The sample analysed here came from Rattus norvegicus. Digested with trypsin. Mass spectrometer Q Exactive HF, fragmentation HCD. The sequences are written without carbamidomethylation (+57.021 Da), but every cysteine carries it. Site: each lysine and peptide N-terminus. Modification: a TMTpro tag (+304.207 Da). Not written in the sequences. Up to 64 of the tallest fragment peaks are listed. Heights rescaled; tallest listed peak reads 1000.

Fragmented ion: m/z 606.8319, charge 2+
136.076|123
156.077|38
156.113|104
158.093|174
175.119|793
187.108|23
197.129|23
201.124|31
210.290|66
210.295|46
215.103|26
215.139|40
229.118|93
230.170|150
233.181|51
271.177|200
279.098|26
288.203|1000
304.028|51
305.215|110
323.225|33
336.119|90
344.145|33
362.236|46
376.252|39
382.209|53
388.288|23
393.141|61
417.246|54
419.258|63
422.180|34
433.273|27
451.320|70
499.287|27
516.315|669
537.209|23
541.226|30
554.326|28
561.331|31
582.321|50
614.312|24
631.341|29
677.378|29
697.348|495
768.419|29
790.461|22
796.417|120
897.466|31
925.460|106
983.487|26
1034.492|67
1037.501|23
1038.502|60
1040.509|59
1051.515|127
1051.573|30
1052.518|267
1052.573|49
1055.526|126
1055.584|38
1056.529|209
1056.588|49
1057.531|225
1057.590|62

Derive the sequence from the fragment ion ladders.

From precursor m/z 606.8319 and charge 2+, the neutral mass comes to 1211.649 Da.

Reading the y ions from the C-terminus, with water plus a proton (19.018) as the start:
y1 175.119: +156.101 = R
y2 288.203: +113.084 = L/I
y3 417.246: +129.043 = E
y4 516.315: +99.069 = V
y5 631.341: +115.026 = D
Mass difference, last y ion to MH+: 581.32 = a mass that would fit N + Y, after taking off the terminal +304.21

b series, read from the N-terminus, starting from a proton (1.007):
b1 362.236: +361.229 = G with the terminal +304.21
b2 419.258: +57.022 = G
b3 582.321: +163.063 = Y
b4 697.348: +115.027 = D
b5 796.417: +99.069 = V
b6 925.460: +129.043 = E
The whole peptide (MH+ - H2O) lies 269.19 above the last b ion, matching a mass that would fit L/I + R

The matching sequence is GGYDVEIR, which has a calculated mass of 1211.647 Da. The mass differences alone cannot distinguish L from I.

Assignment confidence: secure
What each peak is:
mz,ion
136.076,imm. Y
158.093,y(1)-NH3
175.119,y(1)
187.108,int. DV-CO
201.124,int. VE-CO
215.103,int. DV
229.118,int. VE
271.177,y(2)-NH3
279.098,int. YD
288.203,y(2)
305.215,tag ion
336.119,int. GYD
344.145,int. DVE
362.236,b(1)
417.246,y(3)
419.258,b(2)
499.287,y(4)-NH3
516.315,y(4)
554.326,a(3)
582.321,b(3)
614.312,y(5)-NH3
631.341,y(5)
697.348,b(4)
768.419,a(5)
796.417,b(5)
897.466,a(6)
925.460,b(6)